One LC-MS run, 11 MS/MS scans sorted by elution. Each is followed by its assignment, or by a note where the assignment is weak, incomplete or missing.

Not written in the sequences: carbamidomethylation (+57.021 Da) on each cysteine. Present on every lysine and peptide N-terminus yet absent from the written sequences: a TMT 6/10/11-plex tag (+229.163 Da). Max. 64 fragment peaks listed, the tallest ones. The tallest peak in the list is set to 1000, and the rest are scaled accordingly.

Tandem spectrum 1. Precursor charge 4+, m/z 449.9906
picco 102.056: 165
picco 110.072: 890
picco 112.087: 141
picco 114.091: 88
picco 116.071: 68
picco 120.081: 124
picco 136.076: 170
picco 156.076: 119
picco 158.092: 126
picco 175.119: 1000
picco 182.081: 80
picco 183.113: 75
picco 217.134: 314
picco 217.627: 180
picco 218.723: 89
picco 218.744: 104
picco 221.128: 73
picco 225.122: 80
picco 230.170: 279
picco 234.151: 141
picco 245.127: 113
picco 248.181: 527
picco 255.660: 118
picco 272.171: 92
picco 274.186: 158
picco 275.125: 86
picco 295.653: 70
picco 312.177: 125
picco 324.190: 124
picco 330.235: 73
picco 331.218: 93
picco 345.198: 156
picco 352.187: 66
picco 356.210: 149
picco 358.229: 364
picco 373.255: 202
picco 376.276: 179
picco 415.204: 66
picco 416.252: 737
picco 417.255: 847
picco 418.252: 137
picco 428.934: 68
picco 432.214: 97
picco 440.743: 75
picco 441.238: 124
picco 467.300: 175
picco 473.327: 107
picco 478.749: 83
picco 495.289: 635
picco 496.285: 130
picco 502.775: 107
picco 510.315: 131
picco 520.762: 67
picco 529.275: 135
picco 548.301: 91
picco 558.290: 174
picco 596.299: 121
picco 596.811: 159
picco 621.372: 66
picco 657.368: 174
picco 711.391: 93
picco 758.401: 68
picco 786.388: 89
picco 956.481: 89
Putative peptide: QHPFTGSTSNHVVR as its M+1 isotope
Estimated confidence: 99%
Fragment ions: 110.072 (imm. H); 112.087 (imm. R-17); 120.081 (imm. F); 158.092 (y1-17); 175.119 (y1); 230.170 (intact tag); 255.660 (y4^2+); 274.186 (y2); 330.235 (a1); 358.229 (b1); 373.255 (y3); 441.238 (y8-18^2+); 478.749 (y9^2+); 495.289 (b2); 510.315 (y4); 520.762 (y10-17^2+); 529.275 (y10^2+); 711.391 (y6); 956.481 (y9)

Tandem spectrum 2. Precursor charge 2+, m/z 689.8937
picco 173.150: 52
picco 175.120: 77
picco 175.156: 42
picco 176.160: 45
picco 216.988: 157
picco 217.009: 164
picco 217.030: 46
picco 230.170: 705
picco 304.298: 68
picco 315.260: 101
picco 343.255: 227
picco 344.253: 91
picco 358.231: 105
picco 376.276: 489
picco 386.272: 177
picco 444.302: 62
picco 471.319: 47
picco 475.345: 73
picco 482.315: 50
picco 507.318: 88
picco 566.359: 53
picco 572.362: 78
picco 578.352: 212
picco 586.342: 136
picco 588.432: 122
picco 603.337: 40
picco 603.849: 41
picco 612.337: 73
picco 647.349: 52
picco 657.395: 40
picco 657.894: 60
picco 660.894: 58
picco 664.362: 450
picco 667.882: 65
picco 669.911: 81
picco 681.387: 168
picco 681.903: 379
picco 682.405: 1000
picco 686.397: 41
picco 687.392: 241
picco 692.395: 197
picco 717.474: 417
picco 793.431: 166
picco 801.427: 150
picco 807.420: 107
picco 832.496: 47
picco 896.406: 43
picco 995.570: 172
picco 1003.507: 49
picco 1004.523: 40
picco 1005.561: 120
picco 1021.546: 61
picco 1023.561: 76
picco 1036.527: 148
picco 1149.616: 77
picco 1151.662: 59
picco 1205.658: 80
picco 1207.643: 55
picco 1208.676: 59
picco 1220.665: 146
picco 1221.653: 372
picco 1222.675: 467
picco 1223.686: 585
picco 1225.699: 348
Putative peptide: ITQN(deam)NAMK
Estimated confidence: 98%
Fragment ions: 230.170 (intact tag); 315.260 (a1); 343.255 (b1); 376.276 (y1); 444.302 (b2); 507.318 (y2); 572.362 (b3); 578.352 (y3); 681.387 (prec-17^2+); 687.392 (b4); 692.395 (y4); 801.427 (b5); 807.420 (y5); 1003.507 (b7); 1036.527 (y7)

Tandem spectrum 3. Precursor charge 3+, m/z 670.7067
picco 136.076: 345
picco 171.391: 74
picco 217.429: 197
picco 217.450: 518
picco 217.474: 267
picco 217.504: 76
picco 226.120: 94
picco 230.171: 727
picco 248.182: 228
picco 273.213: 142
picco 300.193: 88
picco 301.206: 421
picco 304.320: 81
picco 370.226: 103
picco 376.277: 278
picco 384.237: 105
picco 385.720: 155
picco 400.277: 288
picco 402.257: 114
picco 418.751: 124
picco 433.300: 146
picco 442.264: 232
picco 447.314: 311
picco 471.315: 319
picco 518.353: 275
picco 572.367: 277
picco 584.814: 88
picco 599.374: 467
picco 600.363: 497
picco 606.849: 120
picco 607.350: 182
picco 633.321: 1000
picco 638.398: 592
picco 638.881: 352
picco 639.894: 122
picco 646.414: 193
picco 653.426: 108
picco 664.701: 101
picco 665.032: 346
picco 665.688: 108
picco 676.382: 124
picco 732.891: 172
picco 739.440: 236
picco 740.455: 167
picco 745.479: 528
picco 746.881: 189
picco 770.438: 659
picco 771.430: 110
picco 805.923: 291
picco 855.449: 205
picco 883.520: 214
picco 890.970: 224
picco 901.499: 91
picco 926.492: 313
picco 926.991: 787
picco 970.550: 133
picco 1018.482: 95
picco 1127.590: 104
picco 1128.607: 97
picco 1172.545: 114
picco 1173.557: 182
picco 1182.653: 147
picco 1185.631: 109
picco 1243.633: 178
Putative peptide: AVAQGNLSSADVQAAK with a sodium ion in place of a proton (+21.982 Da) (unlocalised)
Estimated confidence: 90%
Fragment ions: 230.171 (intact tag); 273.213 (a1); 301.206 (b1); 376.277 (y1); 400.277 (b2); 447.314 (y2); 471.315 (b3); 518.353 (y3); 599.374 (b4); 646.414 (y4); 664.701 (prec-18^3+); 665.032 (prec-17^3+); 745.479 (y5); 770.438 (b6); 805.923 (y14^2+); 855.449 (y15^2+); 883.520 (b7); 970.550 (b8); 1127.590 (y9)

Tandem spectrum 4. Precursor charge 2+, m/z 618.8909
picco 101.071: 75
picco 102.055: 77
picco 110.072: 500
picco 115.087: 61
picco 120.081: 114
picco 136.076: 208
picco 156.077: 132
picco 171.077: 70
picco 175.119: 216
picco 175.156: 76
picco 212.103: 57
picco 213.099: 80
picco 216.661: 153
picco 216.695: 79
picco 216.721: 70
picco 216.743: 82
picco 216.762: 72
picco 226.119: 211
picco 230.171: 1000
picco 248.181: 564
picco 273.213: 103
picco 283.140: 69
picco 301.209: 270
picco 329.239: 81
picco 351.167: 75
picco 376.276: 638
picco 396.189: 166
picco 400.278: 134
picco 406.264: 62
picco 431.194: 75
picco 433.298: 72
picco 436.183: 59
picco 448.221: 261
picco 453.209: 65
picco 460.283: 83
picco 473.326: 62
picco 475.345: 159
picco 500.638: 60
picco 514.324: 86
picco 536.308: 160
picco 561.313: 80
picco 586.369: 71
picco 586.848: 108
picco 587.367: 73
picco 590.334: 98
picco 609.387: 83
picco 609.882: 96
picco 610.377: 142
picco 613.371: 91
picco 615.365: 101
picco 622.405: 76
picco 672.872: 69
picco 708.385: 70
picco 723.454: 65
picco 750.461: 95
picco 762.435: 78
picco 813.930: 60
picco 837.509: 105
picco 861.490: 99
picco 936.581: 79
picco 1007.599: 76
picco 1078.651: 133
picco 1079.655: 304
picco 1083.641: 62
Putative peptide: AVNTFVK
Estimated confidence: 99%
Fragment ions: 120.081 (imm. F); 230.171 (intact tag); 273.213 (a1); 301.209 (b1); 376.276 (y1); 400.278 (b2); 460.283 (y6-17^2+); 475.345 (y2); 514.324 (b3); 609.882 (prec-18^2+); 610.377 (prec-17^2+); 615.365 (b4); 622.405 (y3); 723.454 (y4); 762.435 (b5); 837.509 (y5); 861.490 (b6); 936.581 (y6)

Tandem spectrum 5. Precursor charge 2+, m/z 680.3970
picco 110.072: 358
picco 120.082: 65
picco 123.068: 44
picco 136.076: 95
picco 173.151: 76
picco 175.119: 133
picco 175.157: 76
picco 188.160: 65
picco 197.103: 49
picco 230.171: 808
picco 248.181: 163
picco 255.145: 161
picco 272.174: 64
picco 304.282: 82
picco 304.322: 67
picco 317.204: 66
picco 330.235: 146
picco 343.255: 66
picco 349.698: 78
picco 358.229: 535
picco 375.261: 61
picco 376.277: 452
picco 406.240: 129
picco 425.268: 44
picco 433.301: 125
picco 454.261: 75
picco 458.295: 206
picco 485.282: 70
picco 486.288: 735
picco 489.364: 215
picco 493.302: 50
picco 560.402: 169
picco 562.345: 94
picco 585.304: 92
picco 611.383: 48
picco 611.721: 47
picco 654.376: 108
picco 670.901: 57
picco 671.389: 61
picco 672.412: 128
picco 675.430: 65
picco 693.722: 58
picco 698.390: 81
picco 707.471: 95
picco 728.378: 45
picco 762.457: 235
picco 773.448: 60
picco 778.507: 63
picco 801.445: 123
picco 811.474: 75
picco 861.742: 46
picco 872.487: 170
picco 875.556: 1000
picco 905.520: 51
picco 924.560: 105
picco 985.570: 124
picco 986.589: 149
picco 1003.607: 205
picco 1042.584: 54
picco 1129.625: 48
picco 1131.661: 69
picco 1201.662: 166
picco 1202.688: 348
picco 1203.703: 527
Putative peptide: SHMLLLYPR as its M+1 isotope
Estimated confidence: 95%
Fragment ions: 110.072 (imm. H); 136.076 (imm. Y); 175.119 (y1); 230.171 (intact tag); 255.145 (y2-17); 272.174 (y2); 317.204 (b1); 349.698 (b4^2+); 406.240 (b5^2+); 454.261 (b2); 585.304 (b3); 670.901 (prec-18^2+); 671.389 (prec-17^2+); 698.390 (b4); 811.474 (b5); 924.560 (b6); 1042.584 (y8)

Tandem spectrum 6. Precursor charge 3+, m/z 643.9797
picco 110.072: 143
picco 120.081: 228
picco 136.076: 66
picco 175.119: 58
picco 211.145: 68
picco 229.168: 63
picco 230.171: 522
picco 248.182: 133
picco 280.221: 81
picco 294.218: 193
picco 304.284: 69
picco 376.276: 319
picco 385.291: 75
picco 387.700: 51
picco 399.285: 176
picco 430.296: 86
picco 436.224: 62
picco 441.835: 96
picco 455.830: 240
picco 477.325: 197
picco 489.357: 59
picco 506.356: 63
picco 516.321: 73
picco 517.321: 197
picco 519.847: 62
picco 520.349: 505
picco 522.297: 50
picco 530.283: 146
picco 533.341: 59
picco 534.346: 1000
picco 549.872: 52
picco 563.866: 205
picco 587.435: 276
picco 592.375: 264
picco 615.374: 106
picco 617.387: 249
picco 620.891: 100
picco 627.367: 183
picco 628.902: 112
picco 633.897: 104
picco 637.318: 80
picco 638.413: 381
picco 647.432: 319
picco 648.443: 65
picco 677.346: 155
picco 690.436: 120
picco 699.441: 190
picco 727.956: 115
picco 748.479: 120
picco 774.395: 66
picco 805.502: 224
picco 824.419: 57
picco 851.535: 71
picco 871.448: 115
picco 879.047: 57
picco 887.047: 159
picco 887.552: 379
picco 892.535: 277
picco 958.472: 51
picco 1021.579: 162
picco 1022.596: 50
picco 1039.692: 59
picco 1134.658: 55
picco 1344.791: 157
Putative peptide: NGEFFM(ox)SPHDFVTR as its M+1 isotope
Estimated confidence: 90%
Fragment ions: 110.072 (imm. H); 120.081 (imm. F); 175.119 (y1); 230.171 (intact tag); 387.700 (y6^2+); 436.224 (y7^2+); 522.297 (y4); 530.283 (b3); 637.318 (y5); 677.346 (b4); 774.395 (y6); 824.419 (b5); 871.448 (y7); 958.472 (y8)

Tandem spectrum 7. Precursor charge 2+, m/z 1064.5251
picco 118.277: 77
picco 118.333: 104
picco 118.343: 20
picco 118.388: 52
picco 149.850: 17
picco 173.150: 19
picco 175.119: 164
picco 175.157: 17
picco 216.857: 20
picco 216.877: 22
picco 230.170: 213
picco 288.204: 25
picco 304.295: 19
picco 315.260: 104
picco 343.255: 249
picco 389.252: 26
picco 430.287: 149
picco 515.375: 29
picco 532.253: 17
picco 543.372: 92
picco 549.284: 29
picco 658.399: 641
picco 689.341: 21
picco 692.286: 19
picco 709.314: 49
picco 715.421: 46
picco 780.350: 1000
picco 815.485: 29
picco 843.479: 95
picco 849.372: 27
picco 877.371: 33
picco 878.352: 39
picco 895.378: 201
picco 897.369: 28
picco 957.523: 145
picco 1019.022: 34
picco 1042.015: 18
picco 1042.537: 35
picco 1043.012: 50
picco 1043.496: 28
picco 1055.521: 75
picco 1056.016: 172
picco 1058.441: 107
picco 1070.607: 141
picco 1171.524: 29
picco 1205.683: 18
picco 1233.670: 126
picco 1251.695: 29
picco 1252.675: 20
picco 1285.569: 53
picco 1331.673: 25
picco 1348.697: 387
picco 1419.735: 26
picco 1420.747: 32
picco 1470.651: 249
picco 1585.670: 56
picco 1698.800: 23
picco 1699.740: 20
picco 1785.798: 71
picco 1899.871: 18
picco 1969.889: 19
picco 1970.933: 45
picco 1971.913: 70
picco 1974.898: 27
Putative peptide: LSLDGQNIYN(deam)ACCTLR
Estimated confidence: 99%
Fragment ions: 175.119 (y1); 230.170 (intact tag); 288.204 (y2); 315.260 (a1); 343.255 (b1); 389.252 (y3); 430.287 (b2); 515.375 (a3); 532.253 (y4-17); 543.372 (b3); 549.284 (y4); 658.399 (b4); 692.286 (y5-17); 709.314 (y5); 715.421 (b5); 780.350 (y6); 815.485 (a6); 843.479 (b6); 877.371 (y7-18); 878.352 (y7-17); 895.378 (y7); 957.523 (b7); 1055.521 (prec-18^2+); 1056.016 (prec-17^2+); 1058.441 (y8); 1070.607 (b8); 1171.524 (y9); 1205.683 (a9); 1233.670 (b9); 1285.569 (y10); 1331.673 (b10-17); 1348.697 (b10); 1419.735 (b11); 1420.747 (b11 isotope); 1470.651 (y12); 1585.670 (y13); 1785.798 (y15)

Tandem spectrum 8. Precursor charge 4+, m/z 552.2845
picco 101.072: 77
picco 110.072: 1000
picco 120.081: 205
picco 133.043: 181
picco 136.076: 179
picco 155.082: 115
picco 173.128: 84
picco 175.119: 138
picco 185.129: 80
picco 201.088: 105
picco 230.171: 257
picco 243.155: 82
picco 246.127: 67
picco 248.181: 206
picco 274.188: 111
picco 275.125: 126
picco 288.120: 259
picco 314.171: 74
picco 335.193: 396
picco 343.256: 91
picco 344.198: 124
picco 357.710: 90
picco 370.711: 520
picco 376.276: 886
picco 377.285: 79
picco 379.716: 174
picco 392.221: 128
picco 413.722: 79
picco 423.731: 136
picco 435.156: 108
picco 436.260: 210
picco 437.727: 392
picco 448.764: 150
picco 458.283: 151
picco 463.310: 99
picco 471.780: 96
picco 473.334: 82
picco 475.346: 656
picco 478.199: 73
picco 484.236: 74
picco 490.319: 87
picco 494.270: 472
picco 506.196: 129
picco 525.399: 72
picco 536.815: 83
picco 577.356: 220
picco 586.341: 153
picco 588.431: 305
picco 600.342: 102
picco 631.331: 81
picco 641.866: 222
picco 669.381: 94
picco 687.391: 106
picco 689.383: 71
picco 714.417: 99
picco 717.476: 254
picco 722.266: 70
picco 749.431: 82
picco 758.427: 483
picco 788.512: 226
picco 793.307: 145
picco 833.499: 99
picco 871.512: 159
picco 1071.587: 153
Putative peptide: FLSHCLLVTLACHHPGD
Estimated confidence: 99%
Fragment ions: 110.072 (imm. H); 120.081 (imm. F); 133.043 (imm. C(cam)); 230.171 (intact tag); 288.120 (y3); 357.710 (b4^2+); 435.156 (internal CHH); 437.727 (b5^2+); 490.319 (b2); 494.270 (b6^2+); 506.196 (internal ACHH); 577.356 (b3); 600.342 (b8^2+); 641.866 (b9-18^2+); 714.417 (b4); 722.266 (y6); 793.307 (y7)

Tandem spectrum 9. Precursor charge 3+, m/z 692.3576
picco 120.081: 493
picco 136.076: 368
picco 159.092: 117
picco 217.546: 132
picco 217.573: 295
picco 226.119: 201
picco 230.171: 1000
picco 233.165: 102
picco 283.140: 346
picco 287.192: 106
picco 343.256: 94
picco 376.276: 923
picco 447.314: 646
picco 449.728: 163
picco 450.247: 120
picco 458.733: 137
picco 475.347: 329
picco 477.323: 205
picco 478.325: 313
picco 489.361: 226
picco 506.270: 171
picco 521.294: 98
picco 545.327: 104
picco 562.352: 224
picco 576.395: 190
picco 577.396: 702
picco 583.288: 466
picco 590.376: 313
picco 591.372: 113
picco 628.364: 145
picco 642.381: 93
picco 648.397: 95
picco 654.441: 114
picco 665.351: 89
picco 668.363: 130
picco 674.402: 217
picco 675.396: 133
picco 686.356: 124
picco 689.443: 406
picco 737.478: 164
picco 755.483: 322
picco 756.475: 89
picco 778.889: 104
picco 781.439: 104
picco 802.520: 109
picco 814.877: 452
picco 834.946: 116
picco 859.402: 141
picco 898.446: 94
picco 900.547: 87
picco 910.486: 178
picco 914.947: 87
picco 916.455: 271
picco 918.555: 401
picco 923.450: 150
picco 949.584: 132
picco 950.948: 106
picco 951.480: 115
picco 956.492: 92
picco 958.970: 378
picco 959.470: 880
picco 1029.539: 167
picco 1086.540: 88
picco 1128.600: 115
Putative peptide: GYAFIEFASFEDAK with a sodium ion in place of a proton (+21.982 Da); the site is not settled
Estimated confidence: 90%
Fragment ions: 120.081 (imm. F); 136.076 (imm. Y); 230.171 (intact tag); 287.192 (b1); 376.276 (y1); 447.314 (y2); 450.247 (b2); 521.294 (b3); 583.288 (y8^2+); 668.363 (b4); 686.356 (prec-18^3+); 781.439 (b5); 910.486 (b6); 1128.600 (b8)

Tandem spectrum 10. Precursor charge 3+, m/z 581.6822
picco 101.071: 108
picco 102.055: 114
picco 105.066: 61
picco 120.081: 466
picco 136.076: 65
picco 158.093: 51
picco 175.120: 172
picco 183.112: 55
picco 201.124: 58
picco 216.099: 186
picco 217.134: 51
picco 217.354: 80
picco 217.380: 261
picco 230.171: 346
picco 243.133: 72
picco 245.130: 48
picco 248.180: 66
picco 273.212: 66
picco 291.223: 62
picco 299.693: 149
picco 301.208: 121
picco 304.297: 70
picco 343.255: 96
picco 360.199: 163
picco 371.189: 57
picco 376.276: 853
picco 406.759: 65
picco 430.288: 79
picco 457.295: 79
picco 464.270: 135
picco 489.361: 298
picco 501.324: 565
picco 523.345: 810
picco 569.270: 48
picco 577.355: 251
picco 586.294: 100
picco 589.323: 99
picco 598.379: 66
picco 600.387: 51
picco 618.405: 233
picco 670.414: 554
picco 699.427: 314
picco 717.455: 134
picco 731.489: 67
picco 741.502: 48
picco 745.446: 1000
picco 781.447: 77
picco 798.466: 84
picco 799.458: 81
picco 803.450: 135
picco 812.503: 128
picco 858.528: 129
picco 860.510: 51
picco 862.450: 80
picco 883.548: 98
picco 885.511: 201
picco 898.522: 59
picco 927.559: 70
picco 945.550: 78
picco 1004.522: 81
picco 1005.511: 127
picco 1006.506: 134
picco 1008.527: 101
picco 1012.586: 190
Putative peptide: LSAPFISQFFK
Estimated confidence: 99%
Fragment ions: 101.071 (imm. Q); 120.081 (imm. F); 183.112 (internal IS-18); 201.124 (internal IS); 216.099 (internal SQ); 217.134 (internal PF-28); 230.171 (intact tag); 245.130 (internal PF); 343.255 (b1); 376.276 (y1); 430.288 (b2); 501.324 (b3); 523.345 (y2); 598.379 (b4); 670.414 (y3); 717.455 (a5); 745.446 (b5); 781.447 (y4-17); 798.466 (y4); 858.528 (b6); 885.511 (y5); 927.559 (b7-18)

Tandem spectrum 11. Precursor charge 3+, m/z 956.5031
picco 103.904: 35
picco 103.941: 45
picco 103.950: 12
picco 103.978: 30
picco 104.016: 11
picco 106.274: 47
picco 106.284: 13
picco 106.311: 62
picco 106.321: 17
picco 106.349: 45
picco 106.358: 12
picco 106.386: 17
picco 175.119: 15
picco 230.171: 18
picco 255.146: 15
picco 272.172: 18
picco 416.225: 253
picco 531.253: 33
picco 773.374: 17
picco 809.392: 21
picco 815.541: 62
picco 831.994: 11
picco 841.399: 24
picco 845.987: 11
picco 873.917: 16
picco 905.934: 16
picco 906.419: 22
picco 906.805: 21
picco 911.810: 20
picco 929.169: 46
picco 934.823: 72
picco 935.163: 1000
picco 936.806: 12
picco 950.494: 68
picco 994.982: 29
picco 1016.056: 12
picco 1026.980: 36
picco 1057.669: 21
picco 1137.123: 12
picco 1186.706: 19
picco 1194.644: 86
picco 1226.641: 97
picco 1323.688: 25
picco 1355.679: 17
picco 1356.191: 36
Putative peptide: LKDLEEGIQALM(ox)QELEDGSPR with a sodium ion in place of a proton (+21.982 Da); the site is not settled
Estimated confidence: 40%
Fragment ions: 175.119 (y1); 230.171 (intact tag); 255.146 (y2-17); 272.172 (y2); 416.225 (y4); 531.253 (y5); 773.374 (y7); 809.392 (y15-64^2+); 815.541 (b3); 841.399 (y15^2+); 935.163 (prec-64^3+); 950.494 (prec-18^3+); 994.982 (y18-64^2+); 1026.980 (y18^2+); 1057.669 (b5); 1186.706 (b6); 1226.641 (b17^2+)

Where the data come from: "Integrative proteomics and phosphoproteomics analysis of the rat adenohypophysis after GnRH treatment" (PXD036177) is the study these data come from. Sample organism: Rattus norvegicus. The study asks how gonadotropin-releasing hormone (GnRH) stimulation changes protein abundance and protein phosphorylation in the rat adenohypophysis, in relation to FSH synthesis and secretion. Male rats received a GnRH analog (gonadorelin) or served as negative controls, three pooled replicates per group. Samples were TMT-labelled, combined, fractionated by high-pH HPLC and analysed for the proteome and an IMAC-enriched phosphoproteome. Recorded for this sample: material: adenohypophysis; multiplexed conditions: negative control and GnRH (gonadorelin) treated. The digest was prepared with trypsin. The peptide ions were fragmented by HCD; the mass spectrometer was Q Exactive HF.